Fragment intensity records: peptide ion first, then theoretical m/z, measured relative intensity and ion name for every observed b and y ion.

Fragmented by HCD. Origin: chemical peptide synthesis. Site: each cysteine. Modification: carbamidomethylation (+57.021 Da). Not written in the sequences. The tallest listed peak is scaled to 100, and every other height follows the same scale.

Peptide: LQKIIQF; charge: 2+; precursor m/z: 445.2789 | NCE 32
166.086	98	y1
242.150	90	b2
370.245	50	b3
483.329	100	b4
596.413	26	b5
648.408	55	y5
776.466	22	y6

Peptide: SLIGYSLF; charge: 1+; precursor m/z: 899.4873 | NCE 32
166.086	13	y1
201.123	100	b2
279.170	42	y2
314.207	29	b3
366.202	18	y3
371.229	62	b4
534.292	27	b5
621.324	14	b6
699.371	6	y6

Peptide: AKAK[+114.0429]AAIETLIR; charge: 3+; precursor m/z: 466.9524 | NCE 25
175.119	12	y1
200.139	6	b2
201.147	1	y3 2+
251.671	3	y4 2+
257.161	2	b4 2+
271.176	3	b3
288.203	17	y2
292.679	2	b5 2+
316.192	2	y5 2+
328.198	17	b6 2+
372.734	5	y6 2+
384.740	11	b7 2+
401.287	18	y3
449.261	5	b8 2+
499.785	3	b9 2+
502.335	72	y4
513.314	7	b4
564.840	2	y9 2+
584.351	15	b5
600.359	6	y10 2+
631.377	100	y5
655.389	62	b6
664.406	1	y11 2+
744.461	22	y6
768.473	19	b7
815.499	6	y7
886.536	5	y8
897.515	4	b8
998.563	1	b9

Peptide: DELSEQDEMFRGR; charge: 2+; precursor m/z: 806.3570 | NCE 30
175.119	6	y1
232.140	11	y2
245.077	29	b2
358.161	10	b3
398.200	34	y6 2+
445.193	6	b4
455.714	2	y7 2+
519.743	15	y8 2+
584.264	3	y9 2+
627.780	10	y10 2+
666.350	6	y5
684.322	45	y11 2+
702.294	1	b6
748.844	100	y12 2+
795.393	28	y6
817.321	7	b7
946.364	2	b8
1038.479	2	y8
1254.553	2	y10
1380.574	2	b11
1437.595	2	b12

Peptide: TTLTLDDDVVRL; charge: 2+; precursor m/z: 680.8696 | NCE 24
132.102	1	y1
203.103	48	b2
288.203	25	y2
316.187	16	b3
387.271	13	y3
417.234	33	b4
472.756	3	y8 2+
486.340	7	y4
523.280	7	y9 2+
530.318	9	b5
579.822	50	y10 2+
601.367	10	y5
615.322	19	b11 2+
630.346	6	y11 2+
645.345	6	b6
716.394	23	y6
760.372	2	b7
831.421	93	y7
875.399	2	b8
944.505	74	y8
974.468	2	b9
1045.552	100	y9
1073.536	2	b10
1158.636	46	y10
1259.684	1	y11

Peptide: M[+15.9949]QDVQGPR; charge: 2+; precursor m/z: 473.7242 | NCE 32
175.119	8	y1
272.172	10	y2
276.101	19	b2
329.193	65	y3
391.128	17	b3
457.252	52	y4
490.197	5	b4
556.320	56	y5
671.347	100	y6
799.406	23	y7

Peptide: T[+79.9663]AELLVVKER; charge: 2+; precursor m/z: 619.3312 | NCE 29
175.119	11	y1
253.058	6	b2
304.162	10	y2
315.700	1	y5 2+
372.242	7	y6 2+
382.101	16	b3
428.784	32	y7 2+
432.257	22	y3
493.306	28	y8 2+
495.185	2	b4
528.824	19	y9 2+
531.325	59	y4
608.269	2	b5
630.393	100	y5
743.477	88	y6
856.561	95	y7
985.604	21	y8
1056.641	16	y9

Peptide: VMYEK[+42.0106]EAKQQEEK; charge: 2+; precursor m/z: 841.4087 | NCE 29
147.113	11	y1
231.116	27	b2
276.155	25	y2
394.180	9	b3
533.257	11	y4
580.301	12	y9 2+
644.823	28	y10 2+
661.315	29	y5
726.354	100	y11 2+
791.875	37	y12 2+
860.447	43	y7
893.407	9	b7
989.490	36	y8
1149.561	10	b9
1159.595	27	y9
1288.638	33	y10
1406.662	11	b11
1451.701	34	y11

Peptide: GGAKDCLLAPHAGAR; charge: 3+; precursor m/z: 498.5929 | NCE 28
175.119	7	y1
186.087	1	b3
256.140	22	y5 2+
295.124	1	b6 2+
303.178	10	y3
304.667	100	y6 2+
314.182	2	b4
340.185	16	y7 2+
351.666	8	b7 2+
374.215	27	y4
396.727	4	y8 2+
408.208	11	b8 2+
429.209	6	b5
443.726	5	b9 2+
453.269	2	y9 2+
492.253	2	b10 2+
511.274	20	y5
533.285	5	y10 2+
560.782	9	b11 2+
589.240	14	b6
590.798	14	y11 2+
596.301	3	b12 2+
608.326	99	y6
624.811	1	b13 2+
654.846	7	y12 2+
660.330	1	b14 2+
679.363	28	y7
690.364	2	y13 2+
702.324	47	b7
792.448	8	y8
815.408	20	b8
886.445	29	b9
905.532	1	y9

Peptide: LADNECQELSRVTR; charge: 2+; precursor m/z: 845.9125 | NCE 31
175.119	22	y1
185.128	5	b2
276.167	5	y2
300.155	5	b3
375.235	6	y3
414.198	2	b4
494.780	2	y8 2+
543.241	4	b5
574.796	16	y9 2+
639.317	4	y10 2+
658.799	2	b11 2+
696.338	100	y11 2+
731.452	6	y6
753.852	9	y12 2+
789.370	4	y13 2+
960.373	3	b8
1148.584	1	y9
1316.590	1	b11
1415.658	1	b12
1516.706	4	b13

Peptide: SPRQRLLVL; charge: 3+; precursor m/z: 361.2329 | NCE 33
132.102	46	y1
185.092	1	b2
231.170	3	y2
313.180	100	b5 2+
341.193	3	b3
369.722	60	b6 2+
426.264	83	b7 2+
469.252	2	b4
475.798	12	b8 2+
497.830	2	y8 2+
625.353	2	b5
738.437	4	b6
851.521	11	b7

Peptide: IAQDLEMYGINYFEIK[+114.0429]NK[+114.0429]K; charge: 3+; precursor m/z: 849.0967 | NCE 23
147.113	12	y1
185.128	20	b2
313.187	13	b3
428.214	23	b4
503.294	11	y3
541.298	20	b5
670.341	18	b6
706.370	15	y9 2+
791.423	38	y11 2+
872.954	51	y12 2+
938.475	66	y13 2+
1002.996	100	y14 2+
1059.538	43	y15 2+
1117.052	69	y16 2+
1181.081	44	y17 2+
1216.599	24	y18 2+